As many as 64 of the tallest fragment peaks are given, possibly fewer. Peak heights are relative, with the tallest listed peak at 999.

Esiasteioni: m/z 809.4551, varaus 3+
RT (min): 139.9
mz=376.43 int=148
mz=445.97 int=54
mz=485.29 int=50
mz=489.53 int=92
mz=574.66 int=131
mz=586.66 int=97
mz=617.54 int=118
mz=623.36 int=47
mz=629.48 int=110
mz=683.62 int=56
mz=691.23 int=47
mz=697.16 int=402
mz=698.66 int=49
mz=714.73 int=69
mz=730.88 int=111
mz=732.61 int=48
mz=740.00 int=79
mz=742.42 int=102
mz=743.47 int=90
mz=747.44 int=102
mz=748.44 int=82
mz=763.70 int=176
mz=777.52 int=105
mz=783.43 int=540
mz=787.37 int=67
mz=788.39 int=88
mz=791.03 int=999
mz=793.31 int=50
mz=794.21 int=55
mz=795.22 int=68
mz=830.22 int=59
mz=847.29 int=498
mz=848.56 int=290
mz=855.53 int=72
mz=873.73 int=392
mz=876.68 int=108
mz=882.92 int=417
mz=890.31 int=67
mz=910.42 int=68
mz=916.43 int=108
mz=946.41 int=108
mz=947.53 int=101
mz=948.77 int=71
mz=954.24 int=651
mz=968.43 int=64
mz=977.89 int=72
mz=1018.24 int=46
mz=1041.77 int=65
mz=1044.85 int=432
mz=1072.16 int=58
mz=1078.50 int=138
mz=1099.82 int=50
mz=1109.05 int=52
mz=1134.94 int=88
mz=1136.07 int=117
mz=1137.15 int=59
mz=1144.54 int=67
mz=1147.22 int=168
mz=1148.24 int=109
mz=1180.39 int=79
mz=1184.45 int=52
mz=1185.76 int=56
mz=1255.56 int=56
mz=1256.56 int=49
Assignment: (tmt)-DC(cam)GLGDPQVASELLLK(tmt)PR (0.90)
Formula: C100[13C]8H182N26[15N]2O32S
Mass error: +1.2 ppm
Backbone bonds with an ion: 8 of 17
Precursor neutral mass: 2425.343 Da
Order taken from the database: C2-L4, G5-D6, P7-V9, A10-L13, P17-R18
Peak annotations: 586.66: b9++ | 629.48: y3 | 742.42: y4 | 777.52: b13-H2O++ | 847.29: b6 | 855.53: y5 | 876.68: y14++ | 916.43: a7 | 1041.77: y17++ | 1078.50: b16++

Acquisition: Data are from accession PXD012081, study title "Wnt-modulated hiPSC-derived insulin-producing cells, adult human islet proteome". The sample was taken from Homo sapiens. The peptides come from proteins digested with trypsin. Instrument: Orbitrap Fusion (fragmentation by CID). The fragment scans are low resolution (about ±0.5 m/z).